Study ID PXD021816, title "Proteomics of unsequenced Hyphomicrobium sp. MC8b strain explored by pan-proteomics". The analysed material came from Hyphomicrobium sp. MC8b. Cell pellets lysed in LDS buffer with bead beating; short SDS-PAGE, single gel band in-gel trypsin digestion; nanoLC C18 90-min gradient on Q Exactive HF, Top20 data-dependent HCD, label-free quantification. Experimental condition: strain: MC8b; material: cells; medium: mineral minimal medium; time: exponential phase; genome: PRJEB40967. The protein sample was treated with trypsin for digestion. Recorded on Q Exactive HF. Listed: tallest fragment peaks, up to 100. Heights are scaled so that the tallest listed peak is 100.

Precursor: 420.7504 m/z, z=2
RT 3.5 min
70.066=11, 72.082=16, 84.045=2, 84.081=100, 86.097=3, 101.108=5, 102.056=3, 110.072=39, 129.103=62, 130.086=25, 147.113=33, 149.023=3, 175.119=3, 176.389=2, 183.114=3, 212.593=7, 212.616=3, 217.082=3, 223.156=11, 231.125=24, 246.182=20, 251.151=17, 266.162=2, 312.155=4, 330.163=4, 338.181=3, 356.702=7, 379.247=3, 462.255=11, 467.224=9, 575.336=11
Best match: KHLSEVK
Match confidence: 0.99
Other possibilities: none
PTMs: none; Matched intensity: 79%; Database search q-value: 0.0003; Protein match: Glycerate 2-kinase (SAMN04488557_0603, A0A1I7MWS1); Stretches of unproven order: S4-E5
Peaks accounted for: 84.081 (Imm-K-NH3), 129.103 (y1-H2O), 110.072 (Imm-H), 147.113 (y1), 130.086 (y1-NH3), 246.182 (y2), 72.082 (Imm-V), 575.336 (y5), 462.255 (y4), 467.224 (HLSE internal), 356.702 (y6^2+), 101.108 (a1), 86.097 (Imm-L/I), 338.181 (HLS internal), 102.056 (Imm-E), 379.247 (b3), 266.162 (b2), 84.045 (Imm-E-H2O)